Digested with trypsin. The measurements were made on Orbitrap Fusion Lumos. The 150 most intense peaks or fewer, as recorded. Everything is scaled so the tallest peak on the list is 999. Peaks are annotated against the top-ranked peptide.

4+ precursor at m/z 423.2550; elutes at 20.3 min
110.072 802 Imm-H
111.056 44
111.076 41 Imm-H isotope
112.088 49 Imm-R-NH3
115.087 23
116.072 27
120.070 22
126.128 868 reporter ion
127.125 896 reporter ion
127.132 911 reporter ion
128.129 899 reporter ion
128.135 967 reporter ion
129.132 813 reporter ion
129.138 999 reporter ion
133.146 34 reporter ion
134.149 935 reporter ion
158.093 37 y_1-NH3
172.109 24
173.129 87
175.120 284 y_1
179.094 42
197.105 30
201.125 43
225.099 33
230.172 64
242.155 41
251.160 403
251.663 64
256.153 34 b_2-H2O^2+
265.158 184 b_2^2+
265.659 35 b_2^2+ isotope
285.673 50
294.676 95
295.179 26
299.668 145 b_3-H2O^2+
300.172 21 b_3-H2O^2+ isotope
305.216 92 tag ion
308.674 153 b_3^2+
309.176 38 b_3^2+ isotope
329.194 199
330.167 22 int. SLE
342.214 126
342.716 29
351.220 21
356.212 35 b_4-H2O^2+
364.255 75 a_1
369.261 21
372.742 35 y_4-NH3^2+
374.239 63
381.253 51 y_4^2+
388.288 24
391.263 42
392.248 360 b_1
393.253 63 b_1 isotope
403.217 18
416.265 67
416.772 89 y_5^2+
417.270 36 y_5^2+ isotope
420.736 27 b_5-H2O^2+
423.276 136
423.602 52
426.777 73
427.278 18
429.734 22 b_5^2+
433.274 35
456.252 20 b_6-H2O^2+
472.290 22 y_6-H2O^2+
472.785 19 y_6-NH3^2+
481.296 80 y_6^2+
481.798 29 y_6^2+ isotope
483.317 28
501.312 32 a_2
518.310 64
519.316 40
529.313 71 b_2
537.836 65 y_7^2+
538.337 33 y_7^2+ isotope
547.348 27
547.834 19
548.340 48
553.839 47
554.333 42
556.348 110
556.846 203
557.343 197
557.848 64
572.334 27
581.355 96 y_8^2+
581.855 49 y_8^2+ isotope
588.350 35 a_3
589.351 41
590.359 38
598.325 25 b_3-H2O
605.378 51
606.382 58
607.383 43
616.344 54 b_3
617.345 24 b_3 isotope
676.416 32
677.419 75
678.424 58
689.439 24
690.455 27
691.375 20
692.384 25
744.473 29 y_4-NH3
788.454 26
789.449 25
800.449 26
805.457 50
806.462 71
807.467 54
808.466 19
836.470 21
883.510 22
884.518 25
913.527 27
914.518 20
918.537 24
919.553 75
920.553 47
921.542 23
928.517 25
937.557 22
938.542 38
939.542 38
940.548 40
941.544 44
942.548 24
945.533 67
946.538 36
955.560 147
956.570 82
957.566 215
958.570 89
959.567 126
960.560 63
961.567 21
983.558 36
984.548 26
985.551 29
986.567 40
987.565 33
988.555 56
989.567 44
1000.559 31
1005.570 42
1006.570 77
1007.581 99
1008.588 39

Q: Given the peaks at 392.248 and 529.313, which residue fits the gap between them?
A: Difference 137.065, in line with histidine (H) (residue mass 137.059).

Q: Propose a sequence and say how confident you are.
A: [TMTpro]-SHSLEAPGK[TMTpro]R - high

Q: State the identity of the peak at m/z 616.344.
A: The peak at m/z 616.344 is assigned to b_3, which represents the first 3 residues (SHS), charge 1+.

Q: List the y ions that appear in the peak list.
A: y1, y4, y5, y6, y7 and y8.